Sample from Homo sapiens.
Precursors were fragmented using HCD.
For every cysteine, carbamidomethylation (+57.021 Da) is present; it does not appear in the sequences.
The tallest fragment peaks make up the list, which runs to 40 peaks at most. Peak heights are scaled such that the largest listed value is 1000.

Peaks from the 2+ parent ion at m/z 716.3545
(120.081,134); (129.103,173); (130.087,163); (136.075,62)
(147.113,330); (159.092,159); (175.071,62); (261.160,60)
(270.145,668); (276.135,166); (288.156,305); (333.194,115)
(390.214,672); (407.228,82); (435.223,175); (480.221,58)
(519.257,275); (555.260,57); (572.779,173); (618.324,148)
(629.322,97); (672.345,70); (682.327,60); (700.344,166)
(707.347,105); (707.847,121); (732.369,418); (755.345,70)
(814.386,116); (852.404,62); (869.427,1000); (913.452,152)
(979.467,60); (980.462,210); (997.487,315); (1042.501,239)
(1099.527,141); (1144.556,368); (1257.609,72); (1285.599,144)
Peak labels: [(120.081, "Imm-F"), (129.103, "y(1)-H2O"), (130.087, "y(1)-NH3"), (147.113, "y(1)"), (159.092, "Imm-W"), (175.071, "b(2)"), (261.160, "internal IF"), (270.145, "b(3)-H2O"), (276.135, "internal FQ"), (288.156, "b(3)"), (333.194, "y(2)"), (390.214, "y(3)"), (407.228, "a(4)"), (435.223, "b(4)"), (480.221, "internal HNVE"), (519.257, "y(4)"), (572.779, "y(9)++"), (618.324, "y(5)"), (629.322, "y(10)++"), (672.345, "a(6)"), (682.327, "b(6)-H2O"), (700.344, "b(6)"), (707.347, "p-H2O++"), (707.847, "p-NH3++"), (732.369, "y(6)"), (814.386, "b(7)"), (852.404, "y(7)-NH3"), (869.427, "y(7)"), (913.452, "b(8)"), (979.467, "y(8)-H2O"), (980.462, "y(8)-NH3"), (997.487, "y(8)"), (1042.501, "b(9)"), (1099.527, "b(10)"), (1144.556, "y(9)"), (1257.609, "a(11)"), (1285.599, "b(11)")]
Best hit: SSIFQHNVEGWK (prob. 99%)
PTMs: none
Elemental formula: C65H94N18O19
Calculated monoisotopic mass: 1430.6943 Da
Precursor error: +0.1 ppm
Bonds covered: 10 of 11
Source protein: CMP-N-acetylneuraminate-poly-alpha-2,8-sialyltransferase (ST8SIA4, Q92187)
Position in protein: 61-72
Taxon: Homo sapiens
Measured neutral mass: 1430.694 Da
Order not shown by the fragments: none